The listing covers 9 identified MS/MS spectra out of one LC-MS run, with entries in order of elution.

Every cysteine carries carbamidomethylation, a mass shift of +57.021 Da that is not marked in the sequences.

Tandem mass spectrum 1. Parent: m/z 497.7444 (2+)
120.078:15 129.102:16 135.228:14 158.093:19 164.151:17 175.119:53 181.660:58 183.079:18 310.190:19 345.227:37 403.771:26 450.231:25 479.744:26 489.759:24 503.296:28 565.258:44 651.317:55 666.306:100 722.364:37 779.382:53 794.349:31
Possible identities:
1. GSALTDSSTR (prob. 99%)
Formula: C38H67N13O18
Marked peaks: y1-NH3 (158.093), y1 (175.119), y4 (450.231), y5 (565.258), y6 (666.306)

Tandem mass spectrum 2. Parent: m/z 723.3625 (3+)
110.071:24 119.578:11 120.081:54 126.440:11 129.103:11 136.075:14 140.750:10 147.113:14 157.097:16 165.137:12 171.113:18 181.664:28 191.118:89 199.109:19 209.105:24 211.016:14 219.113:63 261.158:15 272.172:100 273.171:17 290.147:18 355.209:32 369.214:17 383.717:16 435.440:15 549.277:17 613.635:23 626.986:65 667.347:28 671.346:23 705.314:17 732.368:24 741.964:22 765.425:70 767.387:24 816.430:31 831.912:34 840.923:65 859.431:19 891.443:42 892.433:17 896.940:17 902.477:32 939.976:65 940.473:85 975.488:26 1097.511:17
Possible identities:
1. AFAPTFAESSEKHPDVVHAK (prob. 99%)
Formula: C98H146N26O30
Marked peaks: imm H (110.071), imm F (120.081), y1-H2O (129.103), y1 (147.113), internal PT-CO (171.113), a2 (191.118), internal PT (199.109), internal HA (209.105), b2 (219.113), b3 (290.147), y3 (355.209), y17+++ (626.986), y12++ (667.347), y7 (765.425), y14++ (767.387), y15-H2O++ (831.912), y15++ (840.923), y16++ (891.443), y8 (902.477), y17++ (939.976), y17++ isotope (940.473), y18++ (975.488)

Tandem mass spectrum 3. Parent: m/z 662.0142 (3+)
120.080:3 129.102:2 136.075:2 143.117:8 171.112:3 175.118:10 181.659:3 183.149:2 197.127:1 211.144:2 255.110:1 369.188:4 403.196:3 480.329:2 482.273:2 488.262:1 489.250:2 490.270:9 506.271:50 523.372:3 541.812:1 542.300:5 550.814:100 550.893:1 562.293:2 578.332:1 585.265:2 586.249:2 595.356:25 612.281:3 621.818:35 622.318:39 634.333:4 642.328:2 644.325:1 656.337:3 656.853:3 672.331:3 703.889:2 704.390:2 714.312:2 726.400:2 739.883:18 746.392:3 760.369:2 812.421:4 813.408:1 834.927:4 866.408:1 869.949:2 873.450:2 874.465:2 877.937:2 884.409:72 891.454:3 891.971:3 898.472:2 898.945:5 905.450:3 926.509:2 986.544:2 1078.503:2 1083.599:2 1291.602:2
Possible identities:
1. AVETDRPDPLIRDPYAR (prob. 90%)
Formula: C86H138N26O28
Marked peaks: imm Y (136.075), a2 (143.117), b2 (171.112), y1 (175.118), internal PL-CO (183.149), internal PL (211.144), internal DRP (369.188), internal PLIR (480.329), internal IRDP (482.273), y4-H2O (488.262), y4 (506.271), y9-H2O++ (541.812), y9-NH3++ (542.300), y9++ (550.814), y14+++ (562.293), internal PLIRD (595.356), p-NH3+++ (656.337), y11++ (656.853), b6 (672.331), b13++ (739.883), y6-NH3 (760.369), y7-NH3 (873.450), b8 (884.409), y15-NH3++ (898.945), y8-NH3 (986.544), y9-NH3 (1083.599)

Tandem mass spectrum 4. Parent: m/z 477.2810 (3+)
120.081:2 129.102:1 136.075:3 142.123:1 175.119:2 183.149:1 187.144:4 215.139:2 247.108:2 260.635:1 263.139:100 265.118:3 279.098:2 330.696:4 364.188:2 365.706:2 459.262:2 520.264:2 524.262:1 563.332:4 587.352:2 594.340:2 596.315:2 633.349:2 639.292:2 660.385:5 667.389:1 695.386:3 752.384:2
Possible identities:
1. HRPEIPIGVNIGK (prob. 90%)
Formula: C64H108N20O17
Marked peaks: y1-H2O (129.102), b4++ (260.635), b6++ (365.706), b4 (520.264), y6 (587.352), b5 (633.349)

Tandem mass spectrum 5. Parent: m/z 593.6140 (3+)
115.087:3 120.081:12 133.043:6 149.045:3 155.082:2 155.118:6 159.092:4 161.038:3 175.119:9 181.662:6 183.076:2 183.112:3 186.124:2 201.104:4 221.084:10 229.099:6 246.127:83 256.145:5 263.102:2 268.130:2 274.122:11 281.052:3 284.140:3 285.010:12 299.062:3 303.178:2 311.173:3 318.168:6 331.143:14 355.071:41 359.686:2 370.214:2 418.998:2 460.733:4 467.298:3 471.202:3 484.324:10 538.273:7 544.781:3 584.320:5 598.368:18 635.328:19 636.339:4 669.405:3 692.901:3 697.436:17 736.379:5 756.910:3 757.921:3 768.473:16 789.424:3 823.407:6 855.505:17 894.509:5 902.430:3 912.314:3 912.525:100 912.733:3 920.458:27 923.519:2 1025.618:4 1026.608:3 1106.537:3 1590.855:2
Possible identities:
1. AAFDNGPWPSTPPHER (prob. 90%)
Formula: C80H111N23O24
Marked peaks: a2 (115.087), imm F (120.081), imm W (159.092), y1 (175.119), y5++ (318.168), y6-H2O++ (359.686), y8++ (460.733), y4 (538.273), y5 (635.328), y6 (736.379), y7 (823.407), y8 (920.458), y9 (1106.537)
Probable second peptide in the scan: CLGSAVNPVLR, 2+, precursor 593.33. Ions: b2 (274.122), b3 (331.143), y4 (484.324), y5 (598.368), y6 (697.436), y7 (768.473), y8 (855.505), y9 (912.525), y10 (1025.618)

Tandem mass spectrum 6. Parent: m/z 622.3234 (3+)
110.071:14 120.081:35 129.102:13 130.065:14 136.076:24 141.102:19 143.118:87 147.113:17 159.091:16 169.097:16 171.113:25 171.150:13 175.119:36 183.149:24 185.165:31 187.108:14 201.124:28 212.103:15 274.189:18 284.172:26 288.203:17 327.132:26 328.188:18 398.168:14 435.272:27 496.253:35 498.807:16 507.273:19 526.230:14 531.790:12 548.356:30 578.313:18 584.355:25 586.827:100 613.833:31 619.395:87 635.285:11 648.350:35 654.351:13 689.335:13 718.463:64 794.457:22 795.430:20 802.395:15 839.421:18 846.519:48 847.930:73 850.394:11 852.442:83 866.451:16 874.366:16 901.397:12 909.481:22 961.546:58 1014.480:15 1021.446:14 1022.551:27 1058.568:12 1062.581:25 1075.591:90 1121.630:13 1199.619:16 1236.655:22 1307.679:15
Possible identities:
1. AVGGSWADVLDGKLPDHK (prob. 99%)
Formula: C83H129N23O26
Marked peaks: imm H (110.071), y1-H2O (129.102), a2 (143.118), y1 (147.113), imm W (159.091), b2 (171.113), y2 (284.172), internal DVL (328.188), y4 (496.253), y12++ (654.351), y7 (794.457), y16-NH3++ (839.421), y16++ (847.930), y8 (909.481), y9 (1022.551), y10 (1121.630), y11 (1236.655), y12 (1307.679)
Probable second peptide in the scan: APNDQVALFLR, 2+, precursor 622.34. Ions: b2 (169.097), y1 (175.119), y2 (288.203), b4 (398.168), y3 (435.272), b5 (526.230), y4 (548.356), y5 (619.395), y6 (718.463), y7 (846.519), y8 (961.546), y9 (1075.591)

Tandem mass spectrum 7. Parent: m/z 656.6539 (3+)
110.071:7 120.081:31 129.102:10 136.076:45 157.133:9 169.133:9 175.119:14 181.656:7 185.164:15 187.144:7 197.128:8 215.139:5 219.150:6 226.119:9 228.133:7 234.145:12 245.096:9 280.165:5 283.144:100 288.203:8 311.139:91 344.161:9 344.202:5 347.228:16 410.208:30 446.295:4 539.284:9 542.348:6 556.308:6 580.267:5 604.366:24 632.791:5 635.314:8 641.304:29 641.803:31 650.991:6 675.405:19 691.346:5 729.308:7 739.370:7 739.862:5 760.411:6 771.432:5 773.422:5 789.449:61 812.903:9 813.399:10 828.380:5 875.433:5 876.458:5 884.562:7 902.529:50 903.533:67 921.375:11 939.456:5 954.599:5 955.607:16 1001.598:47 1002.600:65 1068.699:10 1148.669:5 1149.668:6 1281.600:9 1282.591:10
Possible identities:
1. M[Oxidation]PVFPVPDGHDQASWLR (prob. 90%)
Formula: C89H130N24O25S
Marked peaks: imm H (110.071), imm F (120.081), y1 (175.119), b2 (245.096), b3-CH4SO (280.165), y2 (288.203), b3 (344.161), y11-NH3++ (632.791), y11++ (641.304), y11++ isotope (641.803), y13++ (739.370), y6 (760.411), y14++ (812.903), y14++ isotope (813.399), y7 (875.433), y11 (1281.600)

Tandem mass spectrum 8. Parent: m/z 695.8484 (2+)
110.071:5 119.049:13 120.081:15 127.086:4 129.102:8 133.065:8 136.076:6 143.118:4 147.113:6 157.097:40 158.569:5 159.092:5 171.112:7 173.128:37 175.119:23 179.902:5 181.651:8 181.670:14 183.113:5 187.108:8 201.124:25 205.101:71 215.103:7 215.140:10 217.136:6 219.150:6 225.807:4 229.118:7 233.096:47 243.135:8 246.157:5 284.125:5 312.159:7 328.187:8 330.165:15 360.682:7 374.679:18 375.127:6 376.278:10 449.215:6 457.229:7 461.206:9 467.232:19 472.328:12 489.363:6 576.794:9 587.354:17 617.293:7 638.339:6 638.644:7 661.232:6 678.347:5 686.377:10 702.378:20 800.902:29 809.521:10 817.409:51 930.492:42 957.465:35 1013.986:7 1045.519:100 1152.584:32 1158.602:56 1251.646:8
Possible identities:
1. TMIDIDDDLLAR (prob. 99%)
Formula: C58H99N15O22S
Marked peaks: y1 (175.119), internal ID-CO (201.124), a2 (205.101), internal ID (229.118), b2 (233.096), y2 (246.157), y8-NH3++ (457.229), b4 (461.206), y4 (472.328), y5 (587.354), y6 (702.378), y7 (817.409), y8 (930.492), y9 (1045.519), y10 (1158.602)

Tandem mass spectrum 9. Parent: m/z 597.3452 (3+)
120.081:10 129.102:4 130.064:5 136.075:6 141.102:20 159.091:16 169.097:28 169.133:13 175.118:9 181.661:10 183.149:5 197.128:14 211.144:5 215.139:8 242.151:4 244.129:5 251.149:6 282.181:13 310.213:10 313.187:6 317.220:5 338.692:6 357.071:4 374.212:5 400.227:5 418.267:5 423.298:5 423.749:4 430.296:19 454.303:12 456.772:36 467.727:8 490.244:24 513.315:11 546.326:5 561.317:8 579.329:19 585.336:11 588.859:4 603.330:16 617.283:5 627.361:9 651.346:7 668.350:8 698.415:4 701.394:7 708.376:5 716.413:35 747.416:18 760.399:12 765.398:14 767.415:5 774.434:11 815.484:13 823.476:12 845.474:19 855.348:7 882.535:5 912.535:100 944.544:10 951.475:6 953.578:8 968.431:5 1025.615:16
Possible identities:
1. HAVASLPAVVADIQTGIK (prob. 99%)
Formula: C80H136N22O24
Marked peaks: y1-H2O (129.102), y3 (317.220), b7++ (338.692), b8++ (374.212), y4 (418.267), b9++ (423.749), y5 (546.326), b6-H2O (561.317), b6 (579.329), b8 (747.416), y7 (774.434), y8 (845.474), y9 (944.544)
Probable second peptide in the scan: APLPVLLPSMR, 2+, precursor 597.36. Ions: b2 (169.097), y1 (175.118), b3 (282.181), y4 (490.244), y5 (603.330), y6 (716.413), y7 (815.484), y8 (912.535), y9 (1025.615)

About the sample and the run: The sample comes from Mycobacterium tuberculosis H37Rv. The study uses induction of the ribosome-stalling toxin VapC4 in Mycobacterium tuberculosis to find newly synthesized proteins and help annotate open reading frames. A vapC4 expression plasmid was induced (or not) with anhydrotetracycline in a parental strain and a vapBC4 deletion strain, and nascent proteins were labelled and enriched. The protease used was trypsin. The peptides were measured on Orbitrap Eclipse.